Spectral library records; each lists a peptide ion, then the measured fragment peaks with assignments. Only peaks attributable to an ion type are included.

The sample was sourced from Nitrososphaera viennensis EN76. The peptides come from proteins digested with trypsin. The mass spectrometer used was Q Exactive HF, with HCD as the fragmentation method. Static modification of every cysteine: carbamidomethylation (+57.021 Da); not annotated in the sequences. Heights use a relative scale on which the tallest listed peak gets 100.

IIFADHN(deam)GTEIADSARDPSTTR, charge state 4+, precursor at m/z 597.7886
(120.08 9)(F immonium) (175.12 7)(y1) (191.12 3)(internal FA-CO) (199.18 62)(a2)
(219.11 1)(internal FA) (225.10 3)(internal DH-CO) (227.17 17)(b2) (233.16 3)(internal IF-CO)
(253.09 7)(internal DH) (261.16 2)(internal IF) (324.13 2)(internal ADH) (334.14 2)(internal FAD)
(430.20 2)(internal DSAR) (471.20 5)(internal FADH) (495.75 21)(y9++) (553.26 6)(y10++)
(561.30 36)(y5) (588.78 10)(y11++) (610.28 17)(y17+++) (645.32 8)(y12++)
(648.62 9)(y18+++) (672.30 14)(y19+++) (709.85 2)(y13++) (721.33 100)(y20+++)
(759.02 20)(y21+++) (760.37 2)(y14++) (760.87 2)(y14++ 13C) (779.87 1)(y15-H2O++)
(788.88 21)(y15++) (837.38 5)(y16-H2O++) (837.89 8)(y16-NH3++) (846.39 31)(y16++)
(914.92 4)(y17++) (915.42 6)(y17++ 13C) (972.43 3)(y18++) (973.46 1)(y9-NH3)
(1081.49 1)(y20++) (1088.49 1)(y10-NH3) (1099.50 3)(b10) (1159.53 2)(y11-NH3)
Certainty: near certain, 99%

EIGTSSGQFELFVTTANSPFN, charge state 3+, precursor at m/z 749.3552
(120.08 100)(F immonium) (133.06 66)(y1) (157.10 4)(internal SP-CO) (185.09 5)(internal SP)
(202.08 9)(internal NS) (215.14 31)(a2) (217.13 27)(internal PF-CO) (243.13 8)(b2)
(245.13 25)(internal PF) (273.12 7)(internal SGQ) (277.12 8)(internal FE) (280.13 11)(y2)
(360.15 11)(y3-NH3) (377.18 67)(y3) (383.19 13)(b4-H2O) (401.20 5)(b4)
(464.21 21)(y4) (470.22 8)(b5-H2O) (557.25 6)(b6-H2O) (575.27 8)(b6)
(578.26 8)(y5) (760.34 11)(b8) (851.38 7)(y8) (889.40 11)(b9-H2O)
(907.41 9)(b9) (1018.44 13)(b10-H2O) (1036.45 22)(b10) (1131.53 9)(b11-H2O)
(1149.54 6)(b11) (1296.61 7)(b12)
Certainty: near certain, 99%

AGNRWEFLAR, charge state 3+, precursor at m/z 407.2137
(120.08 34)(F immonium) (129.07 12)(b2) (157.11 1)(y1-H2O) (157.13 1)(internal LA-CO)
(158.09 7)(y1-NH3) (159.09 8)(W immonium) (172.07 2)(internal GN) (175.12 32)(y1)
(180.12 1)(y3++) (185.13 2)(internal LA) (229.13 11)(y2-NH3) (233.16 5)(internal FL-CO)
(246.16 30)(y2) (253.66 2)(y4++) (261.16 3)(internal FL) (271.15 1)(internal NR)
(293.15 3)(b5++) (316.13 2)(internal WE) (328.17 5)(internal GNR) (342.21 3)(y3-NH3)
(349.16 1)(b6-NH3++) (357.67 3)(b6++) (359.24 36)(y3) (382.18 1)(b4-NH3)
(399.21 8)(b4) (457.23 2)(internal NRW) (480.75 2)(y7-NH3++) (489.27 6)(y7++)
(506.31 46)(y4) (514.25 5)(internal GNRW) (537.28 3)(y8-H2O++) (537.78 5)(y8-NH3++)
(546.29 39)(y8++) (565.79 10)(y9-H2O++) (574.80 100)(y9++) (586.27 6)(internal NRWE)
(617.34 6)(y5-H2O) (635.35 13)(y5) (686.33 6)(a6) (697.30 2)(b6-NH3)
(714.33 17)(b6) (821.43 11)(y6) (833.40 2)(a7) (861.40 5)(b7)
(946.49 1)(a8) (960.50 1)(y7-NH3) (974.48 4)(b8)
Certainty: near certain, 99%